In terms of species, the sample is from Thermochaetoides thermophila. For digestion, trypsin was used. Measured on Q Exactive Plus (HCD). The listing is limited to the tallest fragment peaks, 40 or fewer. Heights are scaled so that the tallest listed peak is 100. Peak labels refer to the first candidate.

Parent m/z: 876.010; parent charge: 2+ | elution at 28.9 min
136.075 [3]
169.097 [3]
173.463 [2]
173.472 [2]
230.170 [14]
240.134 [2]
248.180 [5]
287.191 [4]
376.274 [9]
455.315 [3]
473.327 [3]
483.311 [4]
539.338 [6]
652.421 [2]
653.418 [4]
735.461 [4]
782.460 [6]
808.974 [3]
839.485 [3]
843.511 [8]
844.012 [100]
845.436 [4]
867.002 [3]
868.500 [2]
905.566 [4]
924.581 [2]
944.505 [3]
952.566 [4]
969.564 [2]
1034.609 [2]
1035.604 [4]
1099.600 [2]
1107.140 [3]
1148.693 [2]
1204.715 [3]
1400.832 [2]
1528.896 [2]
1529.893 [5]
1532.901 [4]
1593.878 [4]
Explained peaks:
376.274 → y1 +K(+229.16)
539.338 → y2 +Y
652.421 → y3 +I
969.564 → y6 +GLM(+15.99)
287.191 → b1 +(+229.16)-G
483.311 → b3 +PV
653.418 → b5 +GL
782.460 → b6 +E
839.485 → b7 +G
952.566 → b8 +L
1099.600 → b9 +M(+15.99)
735.461 → y4-64
905.566 → y6-64
1034.609 → y7-64
1204.715 → y9-64
1400.832 → y11-64
1035.604 → b9-64
1148.693 → b10-64
455.315 → a3
844.012 → p-64^2+
867.002 → p-18^2+
136.075 → immonium Y
230.170 → cleaved tag
Candidate peptides:
- (+229.16)-GPVGLEGLM(+15.99)IYK(+229.16) - 0.99
Molecular formula: C75[13C]8H137N15[15N]2O21S
Matched intensity: 76%
Bonds covered: 9 of 11
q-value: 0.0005
From protein: glutamate-5-semialdehyde dehydrogenase (CTHT_0051500, G0SDE5)
Location: 406-417
Species: Chaetomium thermophilum
Measured neutral mass: 1750.005 Da
Residues the ladder does not order: P2-V3, G4-L5